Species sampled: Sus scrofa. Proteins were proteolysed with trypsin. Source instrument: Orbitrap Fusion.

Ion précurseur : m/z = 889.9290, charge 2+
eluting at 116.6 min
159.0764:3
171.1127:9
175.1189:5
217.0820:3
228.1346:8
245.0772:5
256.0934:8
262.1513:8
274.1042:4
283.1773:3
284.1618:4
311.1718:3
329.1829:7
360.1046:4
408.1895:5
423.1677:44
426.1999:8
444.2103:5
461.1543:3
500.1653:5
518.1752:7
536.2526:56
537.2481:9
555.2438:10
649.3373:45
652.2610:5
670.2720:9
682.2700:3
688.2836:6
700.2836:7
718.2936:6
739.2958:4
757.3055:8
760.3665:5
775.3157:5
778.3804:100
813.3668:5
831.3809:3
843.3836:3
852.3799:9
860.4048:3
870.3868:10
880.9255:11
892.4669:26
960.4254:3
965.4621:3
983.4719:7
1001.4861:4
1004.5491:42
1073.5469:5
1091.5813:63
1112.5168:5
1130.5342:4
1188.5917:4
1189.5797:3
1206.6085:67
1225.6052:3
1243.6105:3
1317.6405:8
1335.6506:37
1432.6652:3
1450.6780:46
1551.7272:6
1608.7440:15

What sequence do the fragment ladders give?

The 2+ precursor at m/z 889.9290 corresponds to a neutral mass of 1777.843 Da.

We read the y series from the C-terminus, starting from water plus a proton (19.018):
y1 175.1189: +156.1011 = R
y2 262.1513: +87.0324 = S
y3 423.1677: +161.0164 = C(+58.01)
y4 536.2526: +113.0849 = L/I
y5 649.3373: +113.0847 = L/I
y6 778.3804: +129.0431 = E
y8 1004.5491: +226.1687 = tentatively L/I + L/I
y9 1091.5813: +87.0322 = S
y10 1206.6085: +115.0272 = D
y11 1335.6506: +129.0421 = E
y12 1450.6780: +115.0274 = D
y13 1551.7272: +101.0492 = T
y14 1608.7440: +57.0168 = G
How far from the last y ion to MH+? 170.11 = a gap (could be A + V, or G + L/I, in either order)

b ladder (N-terminus first), start = proton (1.007):
b2 171.1127: +170.1054 = a gap (could be A + V, or G + L/I, in either order)
b3 228.1346: +57.0219 = G
b4 329.1829: +101.0483 = T
b5 444.2103: +115.0274 = D
b7 688.2836: +244.0733 = a gap (could be D + E, or M(+15.99) + P, in either order)
b8 775.3157: +87.0321 = S
b10 1001.4861: +226.1704 = tentatively L/I + L/I
b11 1130.5342: +129.0481 = E
b12 1243.6105: +113.0763 = L/I

What the steps support is [170.1054]GTDEDS[226.1704]ELLC[+58.0055]SR; they leave the rest open. L = Leu or Ile.

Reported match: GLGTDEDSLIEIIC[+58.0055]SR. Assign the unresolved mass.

170.1054 Da is GL, whose residues add up to 170.106.
226.1704 Da is LI, whose residues add up to 226.168.
Its calculated mass is 1777.840 Da, and the precursor gives 1777.843.

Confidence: 99%
Assigned peaks: 175.1189 is y1 | 262.1513 is y2 | 423.1677 is y3 | 536.2526 is y4 | 649.3373 is y5 | 778.3804 is y6 | 1004.5491 is y8 | 1091.5813 is y9 | 1206.6085 is y10 | 1335.6506 is y11 | 1450.6780 is y12 | 1551.7272 is y13 | 1608.7440 is y14 | 171.1127 is b2 | 228.1346 is b3 | 329.1829 is b4 | 444.2103 is b5 | 688.2836 is b7 | 775.3157 is b8 | 1001.4861 is b10 | 1130.5342 is b11 | 1243.6105 is b12 | 760.3665 is y6-H2O | 1188.5917 is y10-H2O | 1189.5797 is y10-NH3 | 1317.6405 is y11-H2O | 1432.6652 is y12-H2O | 311.1718 is b4-H2O | 426.1999 is b5-H2O | 555.2438 is b6-H2O | 670.2720 is b7-H2O | 757.3055 is b8-H2O | 870.3868 is b9-H2O | 983.4719 is b10-H2O | 1112.5168 is b11-H2O | 1225.6052 is b12-H2O | 880.9255 is precursor-H2O++ | 159.0764 is GT internal | 217.0820 is TD internal | 245.0772 is DE internal | 256.0934 is GTD-H2O internal | 274.1042 is GTD internal | 360.1046 is DED internal | 461.1543 is TDED internal